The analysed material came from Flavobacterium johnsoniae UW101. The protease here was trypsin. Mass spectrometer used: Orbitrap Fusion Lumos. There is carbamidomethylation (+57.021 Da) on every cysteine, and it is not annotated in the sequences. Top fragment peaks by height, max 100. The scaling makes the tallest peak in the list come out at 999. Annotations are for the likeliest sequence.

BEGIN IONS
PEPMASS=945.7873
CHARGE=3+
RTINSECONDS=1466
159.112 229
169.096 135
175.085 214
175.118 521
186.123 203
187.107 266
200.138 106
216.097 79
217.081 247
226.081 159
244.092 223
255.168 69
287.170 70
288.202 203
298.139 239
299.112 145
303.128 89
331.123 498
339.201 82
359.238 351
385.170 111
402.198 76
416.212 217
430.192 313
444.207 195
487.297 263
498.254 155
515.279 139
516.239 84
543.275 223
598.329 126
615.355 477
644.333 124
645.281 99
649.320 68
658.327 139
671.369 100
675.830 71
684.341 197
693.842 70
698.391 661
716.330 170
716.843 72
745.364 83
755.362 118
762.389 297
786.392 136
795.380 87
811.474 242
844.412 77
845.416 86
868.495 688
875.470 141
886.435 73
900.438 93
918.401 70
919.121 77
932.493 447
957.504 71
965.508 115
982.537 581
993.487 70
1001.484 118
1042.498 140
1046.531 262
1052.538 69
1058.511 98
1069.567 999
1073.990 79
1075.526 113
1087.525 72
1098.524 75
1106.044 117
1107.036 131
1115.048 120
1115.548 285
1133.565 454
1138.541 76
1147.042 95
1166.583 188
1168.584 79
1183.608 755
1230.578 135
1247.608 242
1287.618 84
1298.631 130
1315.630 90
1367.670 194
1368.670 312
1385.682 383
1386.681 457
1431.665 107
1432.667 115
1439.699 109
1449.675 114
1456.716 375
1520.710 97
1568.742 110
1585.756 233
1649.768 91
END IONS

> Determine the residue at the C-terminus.
Arginine (R)

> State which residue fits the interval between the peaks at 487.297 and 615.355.
Gap 128.058: glutamine (Q), residue mass 128.059.

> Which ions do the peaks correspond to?
159.11 [a2], 169.10 [b2-H2O], 175.12 [y1], 186.12 [GK internal], 187.11 [b2], 216.10 [NT internal], 217.08 [SE internal], 226.08 [EN-H2O internal], 244.09 [EN internal], 287.17 [TGK internal], 288.20 [y2], 298.14 [b3-H2O], 331.12 [SEN internal], 359.24 [y3], 402.20 [a4], 416.21 [TGKE internal], 430.19 [b4], 444.21 [SENL internal], 487.30 [y4], 515.28 [a5], 543.28 [b5], 598.33 [y5-NH3], 615.36 [y5], 649.32 [b12-H2O++], 658.33 [b12++], 671.37 [b6], 693.84 [b13++], 698.39 [y6-CH4SO], 745.36 [y6-NH3], 762.39 [y6], 786.39 [b7], 811.47 [y7-CH4SO], 868.50 [y8-CH4SO], 875.47 [y7], 900.44 [b8], 932.49 [y8], 982.54 [y9-CH4SO], 1001.48 [b9], 1046.53 [y9], 1058.51 [b10], 1069.57 [y10-CH4SO], 1073.99 [y19-H2O++], 1115.05 [y20-CH4SO++], 1115.55 [y10-H2O], 1133.57 [y10], 1138.54 [y20-NH3++], 1147.04 [y20++], 1168.58 [b11-H2O], 1183.61 [y11-CH4SO], 1230.58 [y11-NH3], 1247.61 [y11], 1315.63 [b12], 1385.68 [y12-CH4SO], 1386.68 [b13], 1431.67 [y12-H2O], 1432.67 [y12-NH3], 1449.68 [y12], 1456.72 [y13-CH4SO], 1520.71 [y13], 1585.76 [y14-CH4SO], 1649.77 [y14]

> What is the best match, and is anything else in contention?
VSENLKDNTGKEAW[+15.9949]NSNGLM[+15.9949]QQAIR (0.90)

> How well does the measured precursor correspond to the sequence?
The m/z should be 945.7945 in theory, so the error is -7.6 ppm.

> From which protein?
Delta-aminolevulinic acid dehydratase (Fjoh_0957, A5FLC6), residues 81 to 105.